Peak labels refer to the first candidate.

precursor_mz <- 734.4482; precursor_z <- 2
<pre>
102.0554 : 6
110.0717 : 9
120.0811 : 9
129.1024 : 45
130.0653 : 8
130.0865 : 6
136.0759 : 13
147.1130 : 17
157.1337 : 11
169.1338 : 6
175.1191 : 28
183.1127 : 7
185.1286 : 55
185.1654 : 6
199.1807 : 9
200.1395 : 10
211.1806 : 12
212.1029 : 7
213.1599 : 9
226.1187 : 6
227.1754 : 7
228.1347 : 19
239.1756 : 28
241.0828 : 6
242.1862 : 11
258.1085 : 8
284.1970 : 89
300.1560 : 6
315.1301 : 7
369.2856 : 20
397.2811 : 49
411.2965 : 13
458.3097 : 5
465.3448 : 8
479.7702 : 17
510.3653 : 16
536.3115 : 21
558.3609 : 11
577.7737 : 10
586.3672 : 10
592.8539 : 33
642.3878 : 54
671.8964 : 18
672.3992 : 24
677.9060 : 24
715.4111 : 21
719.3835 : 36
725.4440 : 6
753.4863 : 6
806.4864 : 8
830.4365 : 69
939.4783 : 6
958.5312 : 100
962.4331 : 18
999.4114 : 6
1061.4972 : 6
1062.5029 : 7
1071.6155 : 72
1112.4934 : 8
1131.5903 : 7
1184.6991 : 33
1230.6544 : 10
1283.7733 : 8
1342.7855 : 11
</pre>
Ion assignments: 102.0554 is Imm-E, 157.1337 is a_2, 175.1191 is y_1, 185.1286 is b_2, 185.1654 is int(VL-CO), 199.1807 is int(LL-CO), 213.1599 is int(VL), 227.1754 is int(LL), 242.1862 is int(LK), 258.1085 is int(EQ), 284.1970 is b_3, 369.2856 is a_4, 397.2811 is b_4, 458.3097 is y_4, 479.7702 is y_8++, 510.3653 is b_5, 536.3115 is y_9++, 586.3672 is y_5, 592.8539 is y_10++, 642.3878 is y_11++, 677.9060 is y_12++, 715.4111 is y_6, 725.4440 is p-H2O++, 753.4863 is b_7, 830.4365 is y_7, 958.5312 is y_8, 1071.6155 is y_9, 1184.6991 is y_10, 1283.7733 is y_11
Peptide candidates:
#1 IAVLLKDEQALVR - 99%
PTMs: none
Bonds covered: 10 of 12
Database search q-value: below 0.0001
Source protein: C11.1, isoform A (c11.1, Q9W350)
Taxon: Drosophila melanogaster
Order not shown by the fragments: A10-V12

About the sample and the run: Sample organism: Drosophila melanogaster. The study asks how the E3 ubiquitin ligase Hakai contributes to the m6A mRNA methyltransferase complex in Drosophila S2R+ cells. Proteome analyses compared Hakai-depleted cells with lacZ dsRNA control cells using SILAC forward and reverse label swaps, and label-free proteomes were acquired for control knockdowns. Recorded for this sample: strain: S2R+; material: cells; genotype: control knockdown (lacZ dsRNA). The peptides result from digestion with trypsin. Fragmentation: HCD; instrument: Q Exactive Plus.